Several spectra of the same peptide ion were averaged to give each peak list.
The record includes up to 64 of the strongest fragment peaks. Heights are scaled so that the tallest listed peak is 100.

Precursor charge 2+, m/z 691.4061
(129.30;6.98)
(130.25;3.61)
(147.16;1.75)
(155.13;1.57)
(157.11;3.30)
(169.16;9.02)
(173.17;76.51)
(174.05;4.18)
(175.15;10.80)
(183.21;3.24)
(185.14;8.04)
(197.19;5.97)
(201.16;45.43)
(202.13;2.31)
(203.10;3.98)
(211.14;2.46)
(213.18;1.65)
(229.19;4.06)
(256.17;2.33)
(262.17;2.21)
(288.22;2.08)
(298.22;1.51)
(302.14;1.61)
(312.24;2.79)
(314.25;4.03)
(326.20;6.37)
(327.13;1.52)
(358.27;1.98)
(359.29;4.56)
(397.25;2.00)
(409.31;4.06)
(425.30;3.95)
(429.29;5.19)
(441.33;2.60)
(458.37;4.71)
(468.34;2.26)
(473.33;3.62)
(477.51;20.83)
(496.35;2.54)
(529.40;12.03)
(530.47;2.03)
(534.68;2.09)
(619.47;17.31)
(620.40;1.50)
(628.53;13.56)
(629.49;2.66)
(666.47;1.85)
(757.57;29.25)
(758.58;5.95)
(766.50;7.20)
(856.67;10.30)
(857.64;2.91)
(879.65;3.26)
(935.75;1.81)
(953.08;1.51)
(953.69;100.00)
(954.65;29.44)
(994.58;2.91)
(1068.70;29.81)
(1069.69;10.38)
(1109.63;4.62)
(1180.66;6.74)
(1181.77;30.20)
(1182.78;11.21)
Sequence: TVLDPVEVAVALR 0.99
Elemental formula: C62H108N16O19
Monoisotopic mass: 1380.7977 Da
Bond coverage: 11 of 12
Fragment matches:
(129.30;6.98) <?>
(130.25;3.61) <?>
(147.16;1.75) <?>
(155.13;1.57) <?>
(157.11;3.30) <y1-18>
(169.16;9.02) <?>
(173.17;76.51) <a2>
(174.05;4.18) <?>
(175.15;10.80) <y1>
(183.21;3.24) <b2-18>
(185.14;8.04) <?>
(197.19;5.97) <?>
(201.16;45.43) <b2>
(202.13;2.31) <?>
(203.10;3.98) <?>
(211.14;2.46) <?>
(213.18;1.65) <?>
(229.19;4.06) <?>
(256.17;2.33) <?>
(262.17;2.21) <?>
(288.22;2.08) <y2>
(298.22;1.51) <?>
(302.14;1.61) <?>
(312.24;2.79) <?>
(314.25;4.03) <b3>
(326.20;6.37) <?>
(327.13;1.52) <?>
(358.27;1.98) <?>
(359.29;4.56) <y3>
(397.25;2.00) <?>
(409.31;4.06) <?>
(425.30;3.95) <?>
(429.29;5.19) <b4>
(441.33;2.60) <y4-17>
(458.37;4.71) <y4>
(468.34;2.26) <?>
(473.33;3.62) <?>
(477.51;20.83) <y9(2+)>
(496.35;2.54) <?>
(529.40;12.03) <y5>
(530.47;2.03) <y5 M+1>
(534.68;2.09) <?>
(619.47;17.31) <?>
(620.40;1.50) <?>
(628.53;13.56) <y6>
(629.49;2.66) <y6 M+1>
(666.47;1.85) <?>
(757.57;29.25) <y7>
(758.58;5.95) <y7 M+1>
(766.50;7.20) <?>
(856.67;10.30) <y8>
(857.64;2.91) <y8 M+1>
(879.65;3.26) <?>
(935.75;1.81) <?>
(953.08;1.51) <?>
(953.69;100.00) <y9>
(954.65;29.44) <y9 M+1>
(994.58;2.91) <?>
(1068.70;29.81) <y10>
(1069.69;10.38) <y10 M+1>
(1109.63;4.62) <?>
(1180.66;6.74) <?>
(1181.77;30.20) <y11>
(1182.78;11.21) <y11 M+1>

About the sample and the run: The biological material was derived from Zea mays. The peptide ions were fragmented by HCD. The fragment scans are low resolution (about ±0.5 m/z).